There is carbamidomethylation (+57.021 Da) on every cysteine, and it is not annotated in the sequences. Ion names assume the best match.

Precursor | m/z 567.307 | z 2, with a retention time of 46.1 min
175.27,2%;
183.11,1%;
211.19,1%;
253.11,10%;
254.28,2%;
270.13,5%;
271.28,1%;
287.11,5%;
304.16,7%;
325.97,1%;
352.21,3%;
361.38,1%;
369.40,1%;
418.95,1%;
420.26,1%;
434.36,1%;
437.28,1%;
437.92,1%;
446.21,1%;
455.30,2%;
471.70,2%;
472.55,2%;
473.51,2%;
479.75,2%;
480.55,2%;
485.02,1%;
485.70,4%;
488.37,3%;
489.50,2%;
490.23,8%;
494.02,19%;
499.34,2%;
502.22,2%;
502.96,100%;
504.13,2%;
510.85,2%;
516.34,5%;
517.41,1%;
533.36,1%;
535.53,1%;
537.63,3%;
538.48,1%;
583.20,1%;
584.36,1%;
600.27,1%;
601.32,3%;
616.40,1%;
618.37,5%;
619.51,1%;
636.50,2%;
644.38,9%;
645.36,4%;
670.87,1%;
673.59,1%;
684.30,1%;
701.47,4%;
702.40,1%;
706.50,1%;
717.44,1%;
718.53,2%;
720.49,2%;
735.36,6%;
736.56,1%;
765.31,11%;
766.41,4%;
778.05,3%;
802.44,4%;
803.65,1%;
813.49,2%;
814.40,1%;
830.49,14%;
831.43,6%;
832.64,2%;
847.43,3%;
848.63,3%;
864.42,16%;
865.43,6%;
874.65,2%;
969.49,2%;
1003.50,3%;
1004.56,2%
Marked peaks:
304.16: y2+ +RE
490.23: y4+ +GE
618.37: y5+ +Q
765.31: y6+ +F
864.42: y7+ +V
510.85: y8++ +R
270.13: b2+ +IR
516.34: b4+ +VF
644.38: b5+ +Q
701.47: b6+ +G
830.49: b7+ +E
494.02: b8++ +R
287.11: y2-NH3+
601.32: y5-NH3+
847.43: y7-NH3+
1003.50: y8-NH3+
253.11: b2-NH3+
352.21: b3-NH3+
488.37: a4+
802.44: a7+
517.41: b4+ isotope
619.51: y5+ isotope
645.36: b5+ isotope
702.40: b6+ isotope
766.41: y6+ isotope
831.43: b7+ isotope
865.43: y7+ isotope
1004.56: y8-NH3+ isotope
ID: IRVFQGERE (confident, 99%)
Modified residues: none
Calculated monoisotopic mass: 1132.5989 Da
Protein: Iron-sulfur cluster biogenesis chaperone, mitochondrial (ssc1, P22774)
Position in protein: 481-489
Species: Schizosaccharomyces pombe

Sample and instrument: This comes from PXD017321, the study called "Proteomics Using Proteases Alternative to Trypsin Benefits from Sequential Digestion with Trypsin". Sample from Schizosaccharomyces pombe OY26. The sample: strain: oy26; material: whole cell lysate; extract: in-gel digest with GluC. Proteolytic enzyme: Glu-C. Fragmentation by CID; spectra measured on LTQ Orbitrap Elite. Low-resolution MS/MS; allow 0.5 m/z on fragment masses.